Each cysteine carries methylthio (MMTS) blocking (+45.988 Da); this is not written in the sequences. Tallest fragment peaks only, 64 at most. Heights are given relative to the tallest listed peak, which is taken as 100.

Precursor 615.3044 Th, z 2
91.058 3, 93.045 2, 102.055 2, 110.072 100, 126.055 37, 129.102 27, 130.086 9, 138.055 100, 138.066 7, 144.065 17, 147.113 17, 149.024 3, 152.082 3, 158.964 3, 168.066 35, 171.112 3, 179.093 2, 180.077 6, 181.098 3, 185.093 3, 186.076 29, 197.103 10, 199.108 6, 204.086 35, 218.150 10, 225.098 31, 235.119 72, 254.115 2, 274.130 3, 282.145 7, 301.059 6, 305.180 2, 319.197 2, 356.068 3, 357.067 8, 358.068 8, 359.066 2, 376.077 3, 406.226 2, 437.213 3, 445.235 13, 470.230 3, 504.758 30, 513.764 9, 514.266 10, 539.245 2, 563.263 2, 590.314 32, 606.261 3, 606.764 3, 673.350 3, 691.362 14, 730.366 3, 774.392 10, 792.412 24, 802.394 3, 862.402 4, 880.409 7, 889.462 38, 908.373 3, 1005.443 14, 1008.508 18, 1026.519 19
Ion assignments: 147.11 y1, 218.15 y2, 319.20 y3, 406.23 y4, 590.31 y6, 691.36 y7, 792.41 y8, 889.46 y9, 445.24 y9 2+, 235.12 b2, 437.21 b4, 880.41 b9, 129.10 y1-H2O, 130.09 y1-NH3, 673.35 y7-H2O, 774.39 y8-H2O, 862.40 b9-H2O, 138.06 HexNAc fragment, 144.07 HexNAc fragment, 168.07 HexNAc-2H2O, 186.08 HexNAc-H2O, 204.09 HexNAc, 513.76 Y0 2+, 1026.52 Y0, 171.11 PT-CO internal, 181.10 PT-H2O internal, 185.09 PS internal, 199.11 PT internal, 110.07 imm. H, 514.27 Y0 2+ 13C
Rank 1: HPTTPSSTAK with O-linked sugar of composition HexNAc1 (+203.079 Da) (unlocalised) [good]
Measured neutral mass: 1228.594 Da

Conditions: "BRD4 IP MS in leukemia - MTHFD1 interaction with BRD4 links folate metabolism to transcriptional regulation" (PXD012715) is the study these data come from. The sample was prepared from Homo sapiens. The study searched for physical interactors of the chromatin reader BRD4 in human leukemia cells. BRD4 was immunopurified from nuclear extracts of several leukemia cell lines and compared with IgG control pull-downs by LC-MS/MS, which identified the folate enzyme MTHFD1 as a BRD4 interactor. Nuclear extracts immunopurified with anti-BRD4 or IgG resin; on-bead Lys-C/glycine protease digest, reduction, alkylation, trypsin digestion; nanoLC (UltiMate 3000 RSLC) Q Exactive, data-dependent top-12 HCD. Recorded for this sample: material: nuclear extract of leukemia cells; extract: BRD4 immunopurification, on-bead digest. Proteolysis was carried out with trypsin. Note that the data were acquired on Q Exactive with HCD fragmentation.